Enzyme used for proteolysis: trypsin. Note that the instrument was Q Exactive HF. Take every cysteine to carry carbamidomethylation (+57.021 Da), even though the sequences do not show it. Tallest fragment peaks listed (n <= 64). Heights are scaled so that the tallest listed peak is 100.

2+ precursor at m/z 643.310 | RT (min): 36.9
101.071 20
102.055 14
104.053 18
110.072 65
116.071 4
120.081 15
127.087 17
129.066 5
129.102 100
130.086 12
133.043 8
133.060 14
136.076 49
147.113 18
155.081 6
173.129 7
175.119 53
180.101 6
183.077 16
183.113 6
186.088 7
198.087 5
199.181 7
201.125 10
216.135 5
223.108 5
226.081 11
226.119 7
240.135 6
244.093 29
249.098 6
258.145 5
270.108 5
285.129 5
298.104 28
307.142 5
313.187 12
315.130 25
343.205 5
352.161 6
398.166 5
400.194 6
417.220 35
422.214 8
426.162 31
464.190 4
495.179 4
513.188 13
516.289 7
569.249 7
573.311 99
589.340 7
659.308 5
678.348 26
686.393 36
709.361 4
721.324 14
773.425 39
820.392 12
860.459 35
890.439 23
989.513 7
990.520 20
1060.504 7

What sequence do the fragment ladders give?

The neutral mass of the precursor (m/z 643.310, 2+) is 1284.605 Da.

y series read C-terminus first; origin at water plus a proton (19.018):
y1 175.119: +156.101 = R
y3 417.220: +242.101 = possibly N + Q
y4 516.289: +99.069 = V
y5 573.311: +57.022 = G
y6 686.393: +113.082 = L/I
y7 773.425: +87.032 = S
y8 860.459: +87.034 = S
The whole peptide (MH+) lies 425.15 above the last y ion, matching unidentified residues

b ions: N-terminus first, starting mass one proton (1.007):
b? 183.077: +182.070 = unidentified residues
b? 298.104: +115.027 = D
b? 426.162: +128.058 = Q
b? 513.188: +87.026 = S

Result: [182.070]DQSSLGV[242.101]R, incomplete where a mass is shown. L is written for L/I.

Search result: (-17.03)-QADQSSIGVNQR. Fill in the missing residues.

The gap of 182.070 is (-17.03)-QA, calculated 182.069.
The gap of 242.101 is NQ, calculated 242.102.
Its calculated mass is 1284.606 Da, and the precursor gives 1284.605.

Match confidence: very high, 99%
Matched peaks:
101.071	immonium Q
155.081	a2+
175.119	y1+
183.077	b2+
240.135	internal SIG-H2O
258.145	internal SIG
270.108	a3+
298.104	b3+
315.130	internal ADQ
398.166	a4+
400.194	y3-NH3+
417.220	y3+
426.162	b4+
495.179	b5-H2O+
513.188	b5+
516.289	y4+
573.311	y5+
686.393	y6+
773.425	y7+
860.459	y8+